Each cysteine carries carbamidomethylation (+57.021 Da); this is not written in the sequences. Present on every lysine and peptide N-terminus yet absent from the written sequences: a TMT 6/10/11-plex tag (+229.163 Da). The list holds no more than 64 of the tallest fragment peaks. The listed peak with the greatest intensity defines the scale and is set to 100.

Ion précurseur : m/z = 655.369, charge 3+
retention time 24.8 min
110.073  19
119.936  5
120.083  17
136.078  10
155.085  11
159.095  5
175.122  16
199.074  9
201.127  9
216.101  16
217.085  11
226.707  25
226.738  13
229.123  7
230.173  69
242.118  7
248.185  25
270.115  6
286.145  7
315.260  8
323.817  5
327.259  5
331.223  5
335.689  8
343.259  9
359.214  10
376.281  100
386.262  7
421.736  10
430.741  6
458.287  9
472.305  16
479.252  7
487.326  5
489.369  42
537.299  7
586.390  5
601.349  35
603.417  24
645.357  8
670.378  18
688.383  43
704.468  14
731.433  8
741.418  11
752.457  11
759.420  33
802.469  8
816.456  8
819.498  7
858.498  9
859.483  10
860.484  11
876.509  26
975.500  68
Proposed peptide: EIESATDLGDTNIK, probability 0.99
Modified residues: only the fixed ones
Formula: C78[13C]8H144N18[15N]2O31
Calculated mass: 1963.0515 Da
Intensity explained: 70%
Neutral mass: 1963.085 Da
Peaks accounted for: y1 at 376.281; y2 at 489.369; y3 at 603.417; y4 at 704.468; y5 at 819.498; y6 at 876.509; b1 at 359.214; b2 at 472.305; b3 at 601.349; b4 at 688.383; b5 at 759.420; b6 at 860.484; b7 at 975.500; y3-NH3 at 586.390; y5-NH3 at 802.469; y6-H2O at 858.498; y6-NH3 at 859.483; b4-H2O at 670.378; b5-H2O at 741.418; a1 at 331.223; a5 at 731.433; int(ES-H2O) at 199.074; int(DL-CO) at 201.127; int(TN) at 216.101; int(ES) at 217.085; int(DL) at 229.123; int(DLG) at 286.145; tag ion at 230.173

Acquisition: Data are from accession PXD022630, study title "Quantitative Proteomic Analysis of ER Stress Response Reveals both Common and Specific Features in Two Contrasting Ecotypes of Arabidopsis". The sample originates from Arabidopsis thaliana. Recorded for this sample: material: whole seedlings. Protein cleavage by trypsin. Fragmentation: HCD; instrument: Q Exactive.